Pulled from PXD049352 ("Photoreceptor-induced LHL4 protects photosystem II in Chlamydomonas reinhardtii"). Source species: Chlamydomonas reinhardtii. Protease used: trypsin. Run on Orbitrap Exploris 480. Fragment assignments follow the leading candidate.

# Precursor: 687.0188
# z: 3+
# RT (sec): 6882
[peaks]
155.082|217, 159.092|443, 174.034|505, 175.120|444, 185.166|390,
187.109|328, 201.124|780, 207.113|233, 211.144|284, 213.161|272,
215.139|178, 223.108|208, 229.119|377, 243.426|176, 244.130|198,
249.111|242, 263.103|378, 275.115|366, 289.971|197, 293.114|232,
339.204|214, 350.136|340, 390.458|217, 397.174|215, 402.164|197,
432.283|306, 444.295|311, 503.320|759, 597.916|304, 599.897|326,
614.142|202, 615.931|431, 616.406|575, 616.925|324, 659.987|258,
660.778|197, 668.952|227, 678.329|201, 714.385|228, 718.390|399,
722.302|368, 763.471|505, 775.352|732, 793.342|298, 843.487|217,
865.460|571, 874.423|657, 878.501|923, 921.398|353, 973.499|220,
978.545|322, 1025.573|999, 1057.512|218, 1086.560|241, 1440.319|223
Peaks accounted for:
| m/z | ion |
|---|---|
| 432.28 | y4 |
| 503.32 | y5 |
| 616.41 | y6 |
| 763.47 | y7 |
| 878.50 | y8 |
| 1025.57 | y9 |
| 229.12 | b2 |
| 722.30 | b7 |
| 793.34 | b8 |
| 921.40 | b9 |
| 201.12 | a2 |
| 244.13 | internal AAT |
| 350.14 | internal YEG |
Likeliest peptide: EVYEGSGAQLFDFLAATLK (0.99)
Modifications: none; Theoretical neutral mass: 2058.0310 Da; Intensity explained: 35%; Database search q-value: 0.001; Source protein: hexokinase (CHLRE_02g117500v5, A8JGU7); Protein positions: 135-153; Residues whose order the peaks leave open: E1-V2, Y3-G7, A16-K19